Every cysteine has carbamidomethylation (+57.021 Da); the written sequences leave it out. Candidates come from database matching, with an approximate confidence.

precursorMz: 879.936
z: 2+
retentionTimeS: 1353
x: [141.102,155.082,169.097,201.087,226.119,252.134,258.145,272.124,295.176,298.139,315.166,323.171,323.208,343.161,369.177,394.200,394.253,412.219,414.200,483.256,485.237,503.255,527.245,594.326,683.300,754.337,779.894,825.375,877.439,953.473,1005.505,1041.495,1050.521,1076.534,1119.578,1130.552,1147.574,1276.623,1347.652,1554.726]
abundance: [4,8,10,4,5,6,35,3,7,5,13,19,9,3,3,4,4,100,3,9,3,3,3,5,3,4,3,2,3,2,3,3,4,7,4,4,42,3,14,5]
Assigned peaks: 258.145 -> y3 +PAA | 315.166 -> y4 +G | 412.219 -> y5 +P | 483.256 -> y6 +A | 779.894 -> y16²⁺ | 201.087 -> b2 +AE | 298.139 -> b3 +P | 594.326 -> b6 +PKA | 1276.623 -> b12 | 1347.652 -> b13 +A | 141.102 -> AP-CO internal | 155.082 -> PG internal | 169.097 -> AP internal | 226.119 -> APG internal | 252.134 -> PGP internal | 323.171 -> APGP internal | 323.208 -> PPK internal | 683.300 -> PEQEQA internal
Peptide candidates: {"AEPPKAPEQEQAAPGPAA": "90%"}
PTMs: none
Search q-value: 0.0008
Taxon: Homo sapiens
Cleavage: one end was not made by the enzyme

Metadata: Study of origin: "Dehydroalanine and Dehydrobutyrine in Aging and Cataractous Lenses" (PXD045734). Sample source (organism): Homo sapiens. Conditions of this sample: material: lens fiber cells; extract: urea-insoluble fraction. Proteolysis was carried out with trypsin. Tandem mass spectra were obtained on Q Exactive by means of HCD fragmentation.